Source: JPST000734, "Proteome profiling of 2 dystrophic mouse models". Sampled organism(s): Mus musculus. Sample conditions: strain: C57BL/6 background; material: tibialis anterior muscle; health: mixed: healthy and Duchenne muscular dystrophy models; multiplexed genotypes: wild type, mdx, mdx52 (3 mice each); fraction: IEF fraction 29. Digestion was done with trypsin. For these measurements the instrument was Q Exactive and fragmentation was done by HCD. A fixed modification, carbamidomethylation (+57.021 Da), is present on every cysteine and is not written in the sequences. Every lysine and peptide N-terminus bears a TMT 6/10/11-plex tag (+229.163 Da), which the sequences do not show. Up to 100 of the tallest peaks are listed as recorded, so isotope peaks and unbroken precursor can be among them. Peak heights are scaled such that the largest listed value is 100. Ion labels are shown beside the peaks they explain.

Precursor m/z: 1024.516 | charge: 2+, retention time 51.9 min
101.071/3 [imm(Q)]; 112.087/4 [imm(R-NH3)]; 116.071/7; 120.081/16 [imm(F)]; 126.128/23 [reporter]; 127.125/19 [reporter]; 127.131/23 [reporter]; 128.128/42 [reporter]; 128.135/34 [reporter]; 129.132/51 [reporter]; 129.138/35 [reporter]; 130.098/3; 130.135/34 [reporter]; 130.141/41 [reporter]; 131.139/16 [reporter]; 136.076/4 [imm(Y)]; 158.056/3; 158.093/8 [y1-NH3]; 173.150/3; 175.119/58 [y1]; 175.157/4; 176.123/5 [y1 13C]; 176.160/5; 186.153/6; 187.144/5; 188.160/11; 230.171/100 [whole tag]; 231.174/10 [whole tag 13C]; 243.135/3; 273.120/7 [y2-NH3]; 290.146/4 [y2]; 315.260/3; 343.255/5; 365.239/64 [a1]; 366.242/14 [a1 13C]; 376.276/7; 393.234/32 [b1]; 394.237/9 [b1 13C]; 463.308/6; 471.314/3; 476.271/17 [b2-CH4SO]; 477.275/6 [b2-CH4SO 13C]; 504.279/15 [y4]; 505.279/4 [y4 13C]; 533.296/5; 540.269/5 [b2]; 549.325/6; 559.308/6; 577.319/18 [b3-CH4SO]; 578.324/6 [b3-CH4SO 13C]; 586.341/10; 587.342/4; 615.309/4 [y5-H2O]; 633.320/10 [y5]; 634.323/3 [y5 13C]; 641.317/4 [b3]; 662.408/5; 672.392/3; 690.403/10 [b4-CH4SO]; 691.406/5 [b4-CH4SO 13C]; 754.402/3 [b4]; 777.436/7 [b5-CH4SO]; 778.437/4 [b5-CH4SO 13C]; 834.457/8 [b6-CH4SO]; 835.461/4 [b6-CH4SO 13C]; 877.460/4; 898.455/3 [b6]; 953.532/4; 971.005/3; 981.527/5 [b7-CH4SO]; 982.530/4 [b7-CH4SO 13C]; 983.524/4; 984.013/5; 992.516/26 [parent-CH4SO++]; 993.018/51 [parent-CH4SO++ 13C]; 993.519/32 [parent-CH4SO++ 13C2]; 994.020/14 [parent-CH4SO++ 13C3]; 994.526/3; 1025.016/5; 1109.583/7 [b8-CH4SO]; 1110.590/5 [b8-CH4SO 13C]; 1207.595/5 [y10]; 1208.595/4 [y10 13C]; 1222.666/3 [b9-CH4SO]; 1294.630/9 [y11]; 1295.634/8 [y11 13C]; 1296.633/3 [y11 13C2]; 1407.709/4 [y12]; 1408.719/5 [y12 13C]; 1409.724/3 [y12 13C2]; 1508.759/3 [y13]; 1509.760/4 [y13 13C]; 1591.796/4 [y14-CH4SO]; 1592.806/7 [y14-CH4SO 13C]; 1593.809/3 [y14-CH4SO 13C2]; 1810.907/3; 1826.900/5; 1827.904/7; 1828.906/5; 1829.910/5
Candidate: YM[Oxidation]TISGFQIEETIDR (99%)
Modifications: oxidation on M2
Chemical formula: C87[13C]4H143N20[15N]O30S
Backbone bonds with an ion: 10 of 14
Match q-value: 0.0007
Protein match: Annexin A5 (Anxa5, P48036)
Protein positions: 211-225
Species: Mus musculus
Residues whose order the peaks leave open: F7-E10, T12-I13